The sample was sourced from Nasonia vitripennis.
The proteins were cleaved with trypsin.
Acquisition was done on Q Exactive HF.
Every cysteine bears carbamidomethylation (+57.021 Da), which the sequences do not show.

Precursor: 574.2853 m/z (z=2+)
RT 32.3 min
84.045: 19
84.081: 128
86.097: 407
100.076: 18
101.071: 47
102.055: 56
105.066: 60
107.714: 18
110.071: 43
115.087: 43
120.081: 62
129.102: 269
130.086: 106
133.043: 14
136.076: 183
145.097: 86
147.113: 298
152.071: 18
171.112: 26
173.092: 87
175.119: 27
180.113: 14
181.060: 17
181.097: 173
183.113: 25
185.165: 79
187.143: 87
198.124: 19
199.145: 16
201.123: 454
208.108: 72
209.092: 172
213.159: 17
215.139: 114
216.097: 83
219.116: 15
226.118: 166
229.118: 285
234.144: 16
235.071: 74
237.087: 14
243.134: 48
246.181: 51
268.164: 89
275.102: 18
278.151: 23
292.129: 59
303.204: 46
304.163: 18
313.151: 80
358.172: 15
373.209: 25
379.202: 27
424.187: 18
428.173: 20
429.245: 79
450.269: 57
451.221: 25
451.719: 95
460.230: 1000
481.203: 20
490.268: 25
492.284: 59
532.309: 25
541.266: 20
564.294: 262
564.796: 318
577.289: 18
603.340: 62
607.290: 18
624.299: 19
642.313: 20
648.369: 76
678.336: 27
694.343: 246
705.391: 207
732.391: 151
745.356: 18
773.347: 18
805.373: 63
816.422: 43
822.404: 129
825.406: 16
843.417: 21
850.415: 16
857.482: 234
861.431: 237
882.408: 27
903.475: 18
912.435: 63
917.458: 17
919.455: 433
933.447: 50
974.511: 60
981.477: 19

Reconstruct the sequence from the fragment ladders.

Precursor neutral mass is 1146.556 Da (m/z 574.2853, charge state 2+).

The y ladder begins at 19.018 (water plus a proton) and is read from the C-terminus:
y1 147.113: +128.095 = K
y2 278.151: +131.038 = M
y3 379.202: +101.051 = T
y4 492.284: +113.082 = L/I
y6 694.343: +202.059 = a gap that fits A + M, or D + S (order open)
y7 822.404: +128.061 = Q
y8 919.455: +97.051 = P
Going from the last y ion to the whole peptide (MH+): 228.11 = a gap that fits D + L/I, or E + V, or M + P (order open)

From a start of one proton (1.007), the b ions read from the N-terminal end:
b2 229.118: +228.111 = a gap that fits D + L/I, or E + V, or M + P (order open)
b ion 541.266: +312.148 = an open gap

Joining the ladders at b 541.266 and y 694.343: 87.04 = S
Joining the ladders at b 541.266 and y 492.284: 115.02 = D

Result: [gap 228.111]PQSDLTMK, incomplete where a mass is shown. I and L are not distinguished.

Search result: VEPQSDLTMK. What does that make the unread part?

228.111 = VE (calculated 228.111)
Peptide mass: 1146.559 Da (calculated).

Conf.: 0.99
Annotation:
ion	m/z
immonium E-H2O	84.045
immonium K-NH3	84.081
immonium L/I	86.097
immonium Q	101.071
immonium E	102.055
y1-H2O+	129.102
y1-NH3+	130.086
y1+	147.113
int LT-CO	187.143
a2+	201.123
int LT	215.139
int QS	216.097
b2+	229.118
y2+	278.151
y5++	304.163
y3+	379.202
int PQSD	428.173
y8-H2O++	451.221
y8-NH3++	451.719
y8++	460.230
y4+	492.284
b5+	541.266
int PQSDLT	642.313
y6+	694.343
y7-NH3+	805.373
y7+	822.404
y8+	919.455
Another precursor seems to contribute: QPSQGPTFGVK [z=2] - b2+ 226.118, y2+ 246.181, y3+ 303.204, b3+ 313.151, y4+ 450.269, y6+ 648.369, y7+ 705.391